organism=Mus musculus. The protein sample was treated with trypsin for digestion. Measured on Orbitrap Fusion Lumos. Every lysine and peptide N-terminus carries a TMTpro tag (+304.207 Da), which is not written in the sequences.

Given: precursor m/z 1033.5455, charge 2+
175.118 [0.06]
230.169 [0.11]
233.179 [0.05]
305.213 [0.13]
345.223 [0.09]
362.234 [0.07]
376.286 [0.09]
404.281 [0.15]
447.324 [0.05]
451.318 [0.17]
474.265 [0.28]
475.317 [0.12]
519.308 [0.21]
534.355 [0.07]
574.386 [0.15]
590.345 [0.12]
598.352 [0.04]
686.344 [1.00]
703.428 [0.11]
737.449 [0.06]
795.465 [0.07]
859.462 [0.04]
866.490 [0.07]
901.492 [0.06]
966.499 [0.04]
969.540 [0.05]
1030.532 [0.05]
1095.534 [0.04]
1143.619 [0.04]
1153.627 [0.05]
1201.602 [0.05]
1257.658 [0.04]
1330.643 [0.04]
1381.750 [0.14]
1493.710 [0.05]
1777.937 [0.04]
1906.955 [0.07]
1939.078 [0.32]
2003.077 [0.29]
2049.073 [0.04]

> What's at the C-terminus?
K, lysine.

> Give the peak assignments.
451.318 [y(1)], 598.352 [y(2)], 859.462 [y(4)], 404.281 [b(1)], 519.308 [b(2)], 590.345 [b(3)], 703.428 [b(4)], 534.355 [y(2)-CH4SO], 795.465 [y(4)-CH4SO], 901.492 [b(6)-CH4SO], 1030.532 [b(7)-CH4SO], 1143.619 [b(8)-CH4SO], 1257.658 [b(9)-CH4SO], 376.286 [a(1)], 305.213 [intact tag]

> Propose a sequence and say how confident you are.
VDALM(ox)DEINFM(ox)K [firm, 99%]

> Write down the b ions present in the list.
b1, b2, b3 and b4.